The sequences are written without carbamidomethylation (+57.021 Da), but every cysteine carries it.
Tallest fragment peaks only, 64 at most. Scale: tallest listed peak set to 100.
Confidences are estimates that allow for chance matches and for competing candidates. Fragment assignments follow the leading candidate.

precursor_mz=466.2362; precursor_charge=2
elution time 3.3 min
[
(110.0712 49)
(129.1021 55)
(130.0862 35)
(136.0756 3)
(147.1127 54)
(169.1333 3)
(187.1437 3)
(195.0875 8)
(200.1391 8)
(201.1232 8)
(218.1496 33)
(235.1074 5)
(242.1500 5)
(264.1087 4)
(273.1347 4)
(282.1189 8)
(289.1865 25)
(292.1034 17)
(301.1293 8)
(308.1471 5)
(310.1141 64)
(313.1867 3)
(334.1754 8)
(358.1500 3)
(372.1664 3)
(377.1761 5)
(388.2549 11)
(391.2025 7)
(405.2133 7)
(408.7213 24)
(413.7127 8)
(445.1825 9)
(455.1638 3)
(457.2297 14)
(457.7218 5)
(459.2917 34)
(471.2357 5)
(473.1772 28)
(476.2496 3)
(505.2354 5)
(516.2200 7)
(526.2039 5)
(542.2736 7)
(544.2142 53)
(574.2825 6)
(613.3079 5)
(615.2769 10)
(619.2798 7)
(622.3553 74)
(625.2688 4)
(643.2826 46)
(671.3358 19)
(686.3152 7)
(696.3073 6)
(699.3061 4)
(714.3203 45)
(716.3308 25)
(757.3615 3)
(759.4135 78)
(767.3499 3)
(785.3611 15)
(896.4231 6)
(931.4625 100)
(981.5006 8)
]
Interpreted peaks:
147.11: y1
218.15: y2
289.19: y3
388.25: y4
459.29: y5
622.36: y6
759.41: y7
408.72: y8^2
310.11: b3
473.18: b4
544.21: b5
643.28: b6
714.32: b7
785.36: b8
129.10: y1-H2O
130.09: y1-NH3
200.14: y2-H2O
201.12: y2-NH3
292.10: b3-H2O
455.16: b4-H2O
526.20: b5-H2O
625.27: b6-H2O
696.31: b7-H2O
767.35: b8-H2O
282.12: a3
445.18: a4
516.22: a5
757.36: a8
457.23: precursor-H2O^2
457.72: precursor-NH3^2
931.46: precursor
195.09: GH internal
235.11: YA internal
242.15: AVA internal
273.13: HY-CO internal
301.13: HY internal
313.19: AVAA internal
334.18: YAV internal
358.15: GHY internal
372.17: HYA internal
405.21: YAVA internal
471.24: HYAV internal
110.07: immonium H
136.08: immonium Y
Likeliest peptide: DGHYAVAAK, very high, 99%
PTMs: none | Elemental formula: C41H62N12O13 | Theoretical neutral mass: 930.4559 Da | Intensity explained: 87% | Backbone bonds with an ion: 8 of 8 | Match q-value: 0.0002

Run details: The sample was digested using trypsin. Source instrument: Orbitrap Fusion Lumos.